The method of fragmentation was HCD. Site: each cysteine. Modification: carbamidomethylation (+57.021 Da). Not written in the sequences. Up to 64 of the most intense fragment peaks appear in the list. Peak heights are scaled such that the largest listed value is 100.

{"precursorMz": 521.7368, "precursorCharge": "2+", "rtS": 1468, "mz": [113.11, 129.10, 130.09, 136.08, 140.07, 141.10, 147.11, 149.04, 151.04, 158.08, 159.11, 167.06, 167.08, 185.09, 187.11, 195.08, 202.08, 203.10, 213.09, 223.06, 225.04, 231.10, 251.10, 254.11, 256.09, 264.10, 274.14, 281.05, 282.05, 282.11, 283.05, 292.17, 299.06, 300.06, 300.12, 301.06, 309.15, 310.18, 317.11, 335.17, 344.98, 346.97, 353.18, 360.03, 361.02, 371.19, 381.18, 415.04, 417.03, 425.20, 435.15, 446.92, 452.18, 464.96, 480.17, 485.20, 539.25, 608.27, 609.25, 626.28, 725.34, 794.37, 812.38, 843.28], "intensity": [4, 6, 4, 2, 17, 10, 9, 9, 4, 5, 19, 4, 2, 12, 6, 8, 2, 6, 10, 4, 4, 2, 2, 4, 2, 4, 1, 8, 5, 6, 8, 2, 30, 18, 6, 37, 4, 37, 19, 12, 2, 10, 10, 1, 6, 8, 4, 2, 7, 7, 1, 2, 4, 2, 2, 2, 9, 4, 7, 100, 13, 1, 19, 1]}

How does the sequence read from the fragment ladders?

Precursor neutral mass is 1041.459 Da (m/z 521.7368, charge state 2+).

y-ion series, C-terminus onward, starting at 19.018 (water plus a proton):
y1 147.11: +128.09 = K
y2 310.18: +163.07 = Y
y3 425.20: +115.02 = D
y4 539.25: +114.05 = N
y5 626.28: +87.03 = S
y6 725.34: +99.06 = V
y7 812.38: +87.04 = S
How far from the last y ion to MH+? 230.09 = a gap (could be E + T, in either order)

These steps get as far as (230.09 Da)SVSNDYK, leaving the gaps open.

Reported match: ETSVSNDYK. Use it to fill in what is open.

The gap of 230.09 is ET, calculated 230.090.
The whole peptide comes to 1041.461 Da, against 1041.459 measured.

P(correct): 99%
Annotated peaks: 147.11 (y1); 310.18 (y2); 425.20 (y3); 539.25 (y4); 626.28 (y5); 725.34 (y6); 812.38 (y7); 231.10 (b2); 129.10 (y1-H2O); 130.09 (y1-NH3); 292.17 (y2-H2O); 608.27 (y5-H2O); 609.25 (y5-NH3); 794.37 (y7-H2O); 213.09 (b2-H2O); 300.12 (b3-H2O); 203.10 (a2); 159.11 (internal SV-CO); 187.11 (internal SV); 202.08 (internal SN); 274.14 (internal SVS); 317.11 (internal SND); 480.17 (internal SNDY); 136.08 (Y immonium)